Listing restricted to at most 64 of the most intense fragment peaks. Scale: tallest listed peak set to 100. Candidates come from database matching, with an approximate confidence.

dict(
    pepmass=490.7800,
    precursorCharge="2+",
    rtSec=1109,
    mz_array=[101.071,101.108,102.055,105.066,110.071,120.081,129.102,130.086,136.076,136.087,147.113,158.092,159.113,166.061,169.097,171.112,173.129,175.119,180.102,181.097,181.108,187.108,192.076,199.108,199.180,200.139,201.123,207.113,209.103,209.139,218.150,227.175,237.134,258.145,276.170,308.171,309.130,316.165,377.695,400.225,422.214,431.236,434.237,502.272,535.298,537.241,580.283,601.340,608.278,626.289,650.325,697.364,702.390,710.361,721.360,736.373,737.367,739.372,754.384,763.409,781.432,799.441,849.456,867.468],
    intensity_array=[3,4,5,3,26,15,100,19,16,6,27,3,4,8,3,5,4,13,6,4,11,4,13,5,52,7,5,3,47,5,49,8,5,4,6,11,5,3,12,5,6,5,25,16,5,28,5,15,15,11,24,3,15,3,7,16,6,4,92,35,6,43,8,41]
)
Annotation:
y1+ +K	147.113
y2+ +A	218.150
y6+	697.364
y7+ +G	754.384
y7++	377.695
y8+ +L	867.468
y8++	434.237
b2+ +IL	227.175
b5+ +GGH(cam)	535.298
b7+ +LD	763.409
y1-H2O+	129.102
y1-NH3+	130.086
y2-H2O+	200.139
y2-NH3+	201.123
y7-H2O+	736.373
y8-H2O+	849.456
a2+	199.180
int. LG	171.112
int. H(cam)L	308.171
int. GGH(cam)	309.130
int. LGGH(cam)	422.214
imm. K	101.108
imm. H	110.071
Candidate sequences:
- ILGGH(cam)LDAK | fair
Neutral mass: 979.545 Da

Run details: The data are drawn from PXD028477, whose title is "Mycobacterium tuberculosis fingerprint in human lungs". Species listed for the study: Homo sapiens and Mycobacterium tuberculosis H37Rv. The sample: material: exhaled breath condensate; extract: total protein, trypsin digest. The protease here was trypsin. The peptides were measured on Q Exactive HF-X.